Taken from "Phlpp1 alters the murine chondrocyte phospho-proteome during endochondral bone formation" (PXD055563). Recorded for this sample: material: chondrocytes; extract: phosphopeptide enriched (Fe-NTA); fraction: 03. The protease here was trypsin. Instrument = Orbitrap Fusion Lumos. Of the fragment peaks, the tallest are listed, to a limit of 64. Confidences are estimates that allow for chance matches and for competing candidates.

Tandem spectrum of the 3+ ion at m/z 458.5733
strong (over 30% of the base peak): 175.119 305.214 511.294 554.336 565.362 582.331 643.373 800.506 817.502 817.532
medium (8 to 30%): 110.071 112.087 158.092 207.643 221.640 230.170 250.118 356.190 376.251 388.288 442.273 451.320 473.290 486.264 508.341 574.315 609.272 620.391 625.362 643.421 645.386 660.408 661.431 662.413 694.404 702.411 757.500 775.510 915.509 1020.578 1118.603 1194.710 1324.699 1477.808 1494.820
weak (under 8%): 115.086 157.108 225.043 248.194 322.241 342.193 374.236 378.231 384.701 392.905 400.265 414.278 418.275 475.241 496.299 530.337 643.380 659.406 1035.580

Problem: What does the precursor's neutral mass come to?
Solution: The calculation (m/z − 1.00728) × 3 returns 1372.698 Da.

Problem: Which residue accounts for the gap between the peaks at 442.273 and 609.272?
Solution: The gap amounts to 166.999; the matching residue is serine (S) with phosphorylation at residue mass 166.998.

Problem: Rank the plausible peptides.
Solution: (tmtpro)-HS(ph)AEGGK(tmtpro) (high)

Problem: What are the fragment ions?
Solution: 511.294 = b2-H3PO4; 582.331 = b3-H3PO4; 565.362 = y3; 305.214 = tag ion; 451.320 = y1; 110.071 = imm(H); 221.640 = b1(2+); 609.272 = b2; 508.341 = y2; 442.273 = b1; 694.404 = y4; 356.190 = b4-H3PO4(2+); 414.278 = a1; 384.701 = b5-H3PO4(2+)

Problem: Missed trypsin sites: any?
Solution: Zero missed sites.

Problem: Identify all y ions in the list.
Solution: y1, y2, y3 and y4.

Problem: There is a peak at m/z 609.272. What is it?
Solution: Assignment for m/z 609.272: b2, i.e. the first 2 residues (HS), charge 1+.

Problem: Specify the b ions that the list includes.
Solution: b1 and b2.